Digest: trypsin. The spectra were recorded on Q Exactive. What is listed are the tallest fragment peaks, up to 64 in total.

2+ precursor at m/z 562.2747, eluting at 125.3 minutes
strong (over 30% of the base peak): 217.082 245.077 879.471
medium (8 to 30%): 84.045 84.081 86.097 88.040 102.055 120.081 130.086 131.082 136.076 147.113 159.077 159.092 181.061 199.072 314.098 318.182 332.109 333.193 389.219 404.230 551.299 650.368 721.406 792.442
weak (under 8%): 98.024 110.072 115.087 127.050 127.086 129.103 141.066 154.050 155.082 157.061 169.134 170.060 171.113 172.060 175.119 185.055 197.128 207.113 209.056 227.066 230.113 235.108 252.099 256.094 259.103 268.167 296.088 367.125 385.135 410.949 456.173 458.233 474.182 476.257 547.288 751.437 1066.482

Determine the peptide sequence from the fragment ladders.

The neutral mass is 1122.535 Da for the 2+ precursor at m/z 562.2747.

y-ion ladder, read starting at the C-terminus, from H2O plus a proton (19.018):
y1 147.113: +128.095 = K
y2 333.193: +186.080 = W
y3 404.230: +71.037 = A
y4 551.299: +147.069 = F
y5 650.368: +99.069 = V
y6 721.406: +71.038 = A
y7 792.442: +71.036 = A
y8 879.471: +87.029 = S
MH+ minus the last y ion: 244.07 = a mass that would fit D + E, or M(+15.99) + P

Start at 1.007 (a proton) and follow the b series from the N-terminus:
b2 245.077: +244.070 = a mass that would fit D + E, or M(+15.99) + P
b3 332.109: +87.032 = S
b5 474.182: +142.073 = maybe A + A

Putting the steps together: <244.070>SAAVFAWK. This is not a full sequence.

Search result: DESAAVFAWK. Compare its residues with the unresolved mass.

244.070 Da is DE, whose residues add up to 244.070.
Peptide mass: 1122.535 Da (calculated).

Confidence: 0.99
Explained peaks:
| m/z | ion |
|---|---|
| 217.08 | a2 |
| 245.08 | b2 |
| 879.47 | y8 |
| 551.30 | y4 |
| 314.10 | b3-H2O |
| 721.41 | y6 |
| 333.19 | y2 |
| 147.11 | y1 |
| 120.08 | imm(F) |
| 102.06 | imm(E) |
| 650.37 | y5 |
| 88.04 | a1 |
| 404.23 | y3 |
| 159.08 | SA internal |
| 792.44 | y7 |
| 159.09 | imm(W) |
| 131.08 | SA-CO internal |
| 332.11 | b3 |
| 84.05 | imm(E-H2O) |
| 318.18 | AVF internal |
| 389.22 | AAVF internal |
| 84.08 | imm(K-NH3) |
| 130.09 | y1-NH3 |
| 129.10 | y1-H2O |
| 385.14 | b4-H2O |
| 230.11 | SAA internal |
| 171.11 | AV internal |
| 227.07 | b2-H2O |
| 141.07 | SA-H2O internal |
| 456.17 | b5-H2O |
| 474.18 | b5 |